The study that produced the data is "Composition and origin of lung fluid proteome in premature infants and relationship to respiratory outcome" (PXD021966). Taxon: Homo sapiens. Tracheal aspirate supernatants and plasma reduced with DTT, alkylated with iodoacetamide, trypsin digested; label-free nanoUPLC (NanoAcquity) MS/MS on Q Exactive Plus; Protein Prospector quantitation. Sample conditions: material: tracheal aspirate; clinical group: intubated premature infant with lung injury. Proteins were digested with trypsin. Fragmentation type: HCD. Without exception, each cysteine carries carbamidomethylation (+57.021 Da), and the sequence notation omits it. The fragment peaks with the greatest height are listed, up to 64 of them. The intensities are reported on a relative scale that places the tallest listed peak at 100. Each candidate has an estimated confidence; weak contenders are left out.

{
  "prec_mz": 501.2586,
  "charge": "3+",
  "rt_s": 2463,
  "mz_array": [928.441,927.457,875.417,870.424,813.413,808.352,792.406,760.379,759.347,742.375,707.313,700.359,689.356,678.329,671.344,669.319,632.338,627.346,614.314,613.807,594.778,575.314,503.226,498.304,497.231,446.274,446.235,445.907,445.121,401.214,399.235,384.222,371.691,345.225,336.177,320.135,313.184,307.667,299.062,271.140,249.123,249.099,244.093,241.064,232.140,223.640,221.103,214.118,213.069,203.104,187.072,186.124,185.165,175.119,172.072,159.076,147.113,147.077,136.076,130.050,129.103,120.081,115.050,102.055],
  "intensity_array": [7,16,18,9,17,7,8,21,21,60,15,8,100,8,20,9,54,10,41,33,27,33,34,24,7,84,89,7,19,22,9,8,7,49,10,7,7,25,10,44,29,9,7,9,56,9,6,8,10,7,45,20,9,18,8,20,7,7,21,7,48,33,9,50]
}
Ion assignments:
175.119,y1+
232.140,y2+
345.225,y3+
446.274,y4+
223.640,y4++
575.314,y5+
632.338,y6+
689.356,y7+
875.417,y9+
186.124,b2+
399.235,b4+
498.304,b5+
627.346,b6+
742.375,b7+
371.691,b7++
813.413,b8+
870.424,b9+
927.457,b10+
307.667,y6-H2O++
671.344,y7-H2O+
336.177,y7-H2O++
115.050,internal GG
159.076,internal DA-CO
187.072,internal DA
214.118,internal VN
244.093,internal DAG
313.184,internal VNV
102.055,imm E
ID: GKVNVEDAGGETLGR
P(correct): 0.99
PTMs: none
Chemical formula: C61H104N20O24
Precursor mass error: +0.5 ppm
Share of listed intensity explained: 54%
Backbone bonds with an ion: 12 of 14
Observed mass: 1500.754 Da
Cleavage: one end was not made by the enzyme